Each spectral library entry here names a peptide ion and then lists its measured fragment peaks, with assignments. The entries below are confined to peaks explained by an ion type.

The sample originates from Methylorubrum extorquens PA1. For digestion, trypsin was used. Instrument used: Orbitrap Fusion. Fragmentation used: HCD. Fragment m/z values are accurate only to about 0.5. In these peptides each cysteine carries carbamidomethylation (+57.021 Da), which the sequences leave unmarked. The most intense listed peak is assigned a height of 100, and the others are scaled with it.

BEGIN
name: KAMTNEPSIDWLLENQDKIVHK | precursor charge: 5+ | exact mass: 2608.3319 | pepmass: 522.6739
#mz,relative abundance,Annotation
129.2,23,y1-H2O
130.1,25,y1-NH3
159.0,44,Imm-W
200.1,17,b2
266.1,10,y2-H2O
284.1,17,y2
331.3,11,b3
529.2,22,b5-NH3
546.4,10,b5
612.5,100,y10++
675.5,13,b6
819.7,16,y13++
920.0,12,y15++
END
Reliability: confident, 99%